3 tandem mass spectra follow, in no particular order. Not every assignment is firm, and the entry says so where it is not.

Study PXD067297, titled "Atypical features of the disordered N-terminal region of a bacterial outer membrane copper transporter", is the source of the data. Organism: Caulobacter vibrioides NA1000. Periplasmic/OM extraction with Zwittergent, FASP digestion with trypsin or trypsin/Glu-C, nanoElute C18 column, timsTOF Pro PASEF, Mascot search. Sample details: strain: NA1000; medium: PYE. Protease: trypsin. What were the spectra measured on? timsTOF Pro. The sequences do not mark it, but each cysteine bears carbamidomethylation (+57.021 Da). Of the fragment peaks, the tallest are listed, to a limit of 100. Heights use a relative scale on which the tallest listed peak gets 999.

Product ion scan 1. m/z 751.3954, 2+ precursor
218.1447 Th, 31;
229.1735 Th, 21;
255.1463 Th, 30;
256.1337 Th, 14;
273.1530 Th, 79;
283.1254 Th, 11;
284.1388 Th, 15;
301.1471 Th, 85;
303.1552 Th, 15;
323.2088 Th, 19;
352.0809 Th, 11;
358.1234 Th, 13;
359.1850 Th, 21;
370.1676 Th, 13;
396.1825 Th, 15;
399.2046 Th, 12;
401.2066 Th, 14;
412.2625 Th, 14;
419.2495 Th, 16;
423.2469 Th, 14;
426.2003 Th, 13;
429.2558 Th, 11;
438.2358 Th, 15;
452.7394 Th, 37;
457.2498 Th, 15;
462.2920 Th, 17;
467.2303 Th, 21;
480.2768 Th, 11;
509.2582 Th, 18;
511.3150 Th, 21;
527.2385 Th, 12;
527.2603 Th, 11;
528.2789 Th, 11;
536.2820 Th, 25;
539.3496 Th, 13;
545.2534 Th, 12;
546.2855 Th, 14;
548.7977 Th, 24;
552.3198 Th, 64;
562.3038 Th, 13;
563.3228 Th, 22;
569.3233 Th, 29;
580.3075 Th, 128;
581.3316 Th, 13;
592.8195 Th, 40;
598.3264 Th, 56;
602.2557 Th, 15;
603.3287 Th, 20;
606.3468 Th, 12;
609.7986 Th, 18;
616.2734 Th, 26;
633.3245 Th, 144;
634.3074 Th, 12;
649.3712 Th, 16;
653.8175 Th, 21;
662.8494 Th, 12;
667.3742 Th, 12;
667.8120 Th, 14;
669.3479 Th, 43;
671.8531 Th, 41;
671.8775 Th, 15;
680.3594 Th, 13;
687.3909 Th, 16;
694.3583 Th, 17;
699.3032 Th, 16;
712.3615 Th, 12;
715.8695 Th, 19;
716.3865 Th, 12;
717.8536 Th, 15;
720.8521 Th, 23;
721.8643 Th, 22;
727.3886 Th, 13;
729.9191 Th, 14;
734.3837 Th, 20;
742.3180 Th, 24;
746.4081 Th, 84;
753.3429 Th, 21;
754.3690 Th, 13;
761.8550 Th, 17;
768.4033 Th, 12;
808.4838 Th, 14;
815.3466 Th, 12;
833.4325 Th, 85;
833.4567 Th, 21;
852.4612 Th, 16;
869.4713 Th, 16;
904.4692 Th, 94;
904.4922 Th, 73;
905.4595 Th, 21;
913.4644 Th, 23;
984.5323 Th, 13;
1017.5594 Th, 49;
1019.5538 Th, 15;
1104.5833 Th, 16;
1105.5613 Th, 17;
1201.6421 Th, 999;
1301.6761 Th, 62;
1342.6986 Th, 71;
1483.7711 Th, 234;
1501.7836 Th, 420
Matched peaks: 1201.64 y13, 1501.78 prec, 633.32 y7, 580.31 b7-H2O, 904.47 y10, 301.15 b4, 833.43 y9, 746.41 y8, 273.15 a4, 1342.70 y15-NH3, 598.33 b7, 1017.56 y11, 669.35 b8, 671.85 y15-NH3^2+, 592.82 y13-NH3^2+, 452.74 y10^2+, 467.23 b6-H2O, 715.87 y16^2+, 1104.58 y12, 869.47 b10, 546.29 y6, 680.36 y15^2+
Best candidate: AAGTPSLASLSQ[+0.9840]AGAAK, moderate

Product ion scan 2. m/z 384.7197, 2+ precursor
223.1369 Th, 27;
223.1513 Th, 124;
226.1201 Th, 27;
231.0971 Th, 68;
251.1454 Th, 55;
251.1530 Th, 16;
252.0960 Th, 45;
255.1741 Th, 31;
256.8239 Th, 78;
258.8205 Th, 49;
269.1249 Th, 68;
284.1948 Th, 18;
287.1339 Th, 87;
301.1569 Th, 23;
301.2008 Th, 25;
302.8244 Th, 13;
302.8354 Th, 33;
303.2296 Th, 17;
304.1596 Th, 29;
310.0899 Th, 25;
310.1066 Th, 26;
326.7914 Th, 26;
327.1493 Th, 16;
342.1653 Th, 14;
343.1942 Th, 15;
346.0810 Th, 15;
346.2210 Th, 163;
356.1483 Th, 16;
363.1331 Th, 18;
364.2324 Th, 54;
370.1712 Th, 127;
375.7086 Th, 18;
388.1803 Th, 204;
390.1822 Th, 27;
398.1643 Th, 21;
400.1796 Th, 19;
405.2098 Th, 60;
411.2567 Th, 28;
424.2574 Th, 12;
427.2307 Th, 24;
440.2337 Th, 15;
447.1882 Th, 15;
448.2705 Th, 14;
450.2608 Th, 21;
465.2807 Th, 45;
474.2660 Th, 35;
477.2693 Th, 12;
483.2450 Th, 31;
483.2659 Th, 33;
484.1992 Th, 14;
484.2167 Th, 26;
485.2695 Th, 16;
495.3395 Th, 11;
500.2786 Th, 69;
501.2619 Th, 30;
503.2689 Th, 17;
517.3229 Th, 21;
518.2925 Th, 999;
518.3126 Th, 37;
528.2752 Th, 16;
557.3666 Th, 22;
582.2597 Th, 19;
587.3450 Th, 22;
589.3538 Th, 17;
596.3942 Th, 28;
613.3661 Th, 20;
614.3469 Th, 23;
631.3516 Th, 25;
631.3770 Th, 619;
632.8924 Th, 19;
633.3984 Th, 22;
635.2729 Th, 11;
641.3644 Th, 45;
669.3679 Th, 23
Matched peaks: 518.29 y5, 631.38 y6, 388.18 y4-NH3, 346.22 b3-H2O, 223.15 a2, 500.28 y5-H2O, 405.21 y4, 364.23 b3, 501.26 y5-NH3, 614.35 y6-NH3, 613.37 y6-H2O, 251.15 b2
Best candidate: HLIKGSN, moderate

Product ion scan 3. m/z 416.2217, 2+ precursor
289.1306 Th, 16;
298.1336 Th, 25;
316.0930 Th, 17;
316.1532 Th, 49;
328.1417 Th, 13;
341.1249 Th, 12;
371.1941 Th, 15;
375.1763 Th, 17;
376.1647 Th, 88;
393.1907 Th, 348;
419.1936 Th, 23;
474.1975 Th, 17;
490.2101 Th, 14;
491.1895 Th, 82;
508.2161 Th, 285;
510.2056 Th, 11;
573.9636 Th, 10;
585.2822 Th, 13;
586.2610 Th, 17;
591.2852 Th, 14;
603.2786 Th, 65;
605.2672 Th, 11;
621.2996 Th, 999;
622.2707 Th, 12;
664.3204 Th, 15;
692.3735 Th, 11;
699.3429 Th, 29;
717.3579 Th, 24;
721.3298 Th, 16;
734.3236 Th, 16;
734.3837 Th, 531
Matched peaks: 621.30 y5, 734.38 y6, 393.19 y3, 508.22 y4, 376.16 y3-NH3, 491.19 y4-NH3, 717.36 y6-NH3, 490.21 y4-H2O
Best candidate: PIIDAM[+15.9949]R, weak / PIIDSMR, very weak
Different peptides fit this precursor.